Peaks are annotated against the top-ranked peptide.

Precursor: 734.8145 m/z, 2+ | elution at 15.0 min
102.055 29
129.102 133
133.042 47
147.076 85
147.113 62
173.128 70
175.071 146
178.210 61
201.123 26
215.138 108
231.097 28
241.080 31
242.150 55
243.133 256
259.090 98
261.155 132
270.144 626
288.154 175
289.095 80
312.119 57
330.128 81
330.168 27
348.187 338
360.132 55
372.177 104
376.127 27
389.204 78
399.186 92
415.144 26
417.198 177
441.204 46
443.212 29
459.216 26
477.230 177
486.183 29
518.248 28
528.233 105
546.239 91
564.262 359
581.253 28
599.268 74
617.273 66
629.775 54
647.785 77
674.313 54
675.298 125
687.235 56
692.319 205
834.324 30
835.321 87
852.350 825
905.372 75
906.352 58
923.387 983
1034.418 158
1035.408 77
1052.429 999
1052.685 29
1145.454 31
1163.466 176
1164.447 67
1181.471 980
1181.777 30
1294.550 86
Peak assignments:
mz,ion
102.055,imm. E
129.102,y1-H2O
133.042,imm. C(cam)
147.076,a2
147.113,y1
173.128,int(SI-CO)
175.071,b2
201.123,int(SI)
215.138,int(IE-CO)
231.097,int(EE-CO)
241.080,int(EE-H2O)
243.133,int(IE)
259.090,int(EE)
261.155,y2
270.144,b3-H2O
288.154,b3
289.095,int(C(cam)Q)
312.119,int(EEA-H2O)
330.128,int(EEA)
330.168,int(SIE)
348.187,y3
360.132,int(AC(cam)Q)
372.177,int(IEE)
376.127,int(C(cam)QS)
389.204,a4
399.186,b4-H2O
417.198,b4
443.212,int(IEEA)
459.216,y4-H2O
477.230,y4
518.248,a5
528.233,b5-H2O
546.239,b5
564.262,y5
599.268,b6-H2O
617.273,b6
647.785,y11(2+)
674.313,y6-H2O
675.298,y6-NH3
692.319,y6
835.321,y7-NH3
852.350,y7
905.372,b8
906.352,y8-NH3
923.387,y8
1034.418,y9-H2O
1035.408,y9-NH3
1052.429,y9
1163.466,y10-H2O
1164.447,y10-NH3
1181.471,y10
1294.550,y11
Putative peptide: SSIEEAC(cam)QSESNK [99%]
PTMs: carbamidomethylation on C7
Formula: C56H93N17O27S
Calculated mass: 1467.6148 Da
Precursor mass error: -0.2 ppm
Bonds covered: 11 of 12
Observed mass: 1467.614 Da

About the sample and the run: Recorded for this sample: run type: standard; material: synthetic tryptic peptide pool. The peptide ions were fragmented by HCD; the mass spectrometer was Orbitrap Fusion ETD. Origin: chemical peptide synthesis.